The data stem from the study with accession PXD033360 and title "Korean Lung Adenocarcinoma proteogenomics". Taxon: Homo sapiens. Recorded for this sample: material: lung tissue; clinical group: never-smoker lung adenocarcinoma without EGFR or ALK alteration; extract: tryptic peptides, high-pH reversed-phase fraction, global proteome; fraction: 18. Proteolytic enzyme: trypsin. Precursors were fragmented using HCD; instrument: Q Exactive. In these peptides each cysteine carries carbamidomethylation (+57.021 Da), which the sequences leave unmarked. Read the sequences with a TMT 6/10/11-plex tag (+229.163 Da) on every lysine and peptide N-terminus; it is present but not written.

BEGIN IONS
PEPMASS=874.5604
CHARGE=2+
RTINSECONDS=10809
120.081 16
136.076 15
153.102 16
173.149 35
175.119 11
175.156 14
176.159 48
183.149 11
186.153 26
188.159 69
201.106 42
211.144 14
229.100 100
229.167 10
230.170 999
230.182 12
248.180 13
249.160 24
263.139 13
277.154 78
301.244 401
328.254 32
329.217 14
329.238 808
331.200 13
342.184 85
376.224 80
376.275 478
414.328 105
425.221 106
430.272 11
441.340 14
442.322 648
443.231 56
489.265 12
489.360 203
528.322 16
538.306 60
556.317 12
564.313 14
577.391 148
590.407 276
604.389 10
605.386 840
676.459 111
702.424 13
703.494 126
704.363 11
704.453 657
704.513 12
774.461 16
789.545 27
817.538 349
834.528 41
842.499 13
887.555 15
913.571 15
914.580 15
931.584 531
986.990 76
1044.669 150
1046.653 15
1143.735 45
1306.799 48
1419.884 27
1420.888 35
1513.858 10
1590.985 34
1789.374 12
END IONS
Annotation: [(376.275, "y1+"), (489.360, "y2+"), (590.407, "y3+"), (703.494, "y4+"), (834.528, "y5+"), (931.584, "y6+"), (1044.669, "y7+"), (1143.735, "y8+"), (1306.799, "y9+"), (1419.884, "y10+"), (329.238, "b1+"), (442.322, "b2+"), (605.386, "b3+"), (704.453, "b4+"), (817.538, "b5+"), (913.571, "y6-H2O+"), (301.244, "a1+"), (414.328, "a2+"), (577.391, "a3+"), (676.459, "a4+"), (789.545, "a5+"), (183.149, "LP-CO internal"), (201.106, "PM-CO internal"), (211.144, "LP internal"), (229.100, "PM internal"), (249.160, "IY-CO internal"), (263.139, "YV internal"), (277.154, "IY internal"), (342.184, "LPM internal"), (376.224, "IYV internal"), (443.231, "PMLT internal"), (556.317, "PMLTI internal"), (136.076, "imm. Y"), (230.170, "cleaved tag"), (914.580, "y6-H2O+ iso1"), (1420.888, "y10+ iso1")]
Ranked matches: {"VIYVLPMLTIK": "almost certain"}
Chemical formula: C79[13C]8H148N14[15N]2O18S | Calculated monoisotopic mass: 1747.1087 Da | Mass error: -1.4 ppm | Share of listed intensity explained: 90% | Cleavages seen: 10 of 10 | Order taken from the database: none